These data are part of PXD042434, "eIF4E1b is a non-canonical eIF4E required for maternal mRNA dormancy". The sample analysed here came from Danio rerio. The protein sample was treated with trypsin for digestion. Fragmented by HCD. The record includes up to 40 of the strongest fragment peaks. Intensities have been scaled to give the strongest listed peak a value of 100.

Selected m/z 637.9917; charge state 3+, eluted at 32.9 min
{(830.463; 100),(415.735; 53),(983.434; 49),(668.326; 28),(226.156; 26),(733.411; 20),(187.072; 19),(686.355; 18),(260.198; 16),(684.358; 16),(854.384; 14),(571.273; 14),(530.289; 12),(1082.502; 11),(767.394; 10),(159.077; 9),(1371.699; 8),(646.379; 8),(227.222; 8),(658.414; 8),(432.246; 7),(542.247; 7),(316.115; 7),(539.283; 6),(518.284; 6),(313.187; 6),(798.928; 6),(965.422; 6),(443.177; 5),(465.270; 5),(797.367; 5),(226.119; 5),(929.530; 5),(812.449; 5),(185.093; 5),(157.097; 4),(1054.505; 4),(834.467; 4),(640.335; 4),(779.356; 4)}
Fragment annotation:
mz,ion
260.20,y2
518.28,y4
646.38,y5
733.41,y6
830.46,y7
415.74,y7++
929.53,y8
465.27,y8++
1371.70,y12
686.36,y12++
798.93,y14++
187.07,b2
316.12,b3
854.38,b8
983.43,b9
1082.50,b10
812.45,y7-H2O
965.42,b9-H2O
159.08,a2
1054.51,a10
157.10,int(PS-CO)
185.09,int(PS)
226.16,int(PK)
313.19,int(KPS)
443.18,int(PSEE)
539.28,int(PKPSE)
542.25,int(PSEEV)
571.27,int(PSKEE)
668.33,int(PKPSEE)
684.36,int(PSKEEL)
Rank 1: ADEPKPSEEVPSKEELK
Posterior probability: 0.99
Runners-up: none found
Modifications: none | Calculated mass: 1910.9473 Da | Backbone bonds with an ion: 10 of 16 | Source protein: A kinase (PRKA) anchor protein 12b (akap12b, A0A0R4IC31) | Protein positions: 578-594 | Organism: Danio rerio | Residues the ladder does not order: A1-D2, P4-K5, P6-E8, L16-K17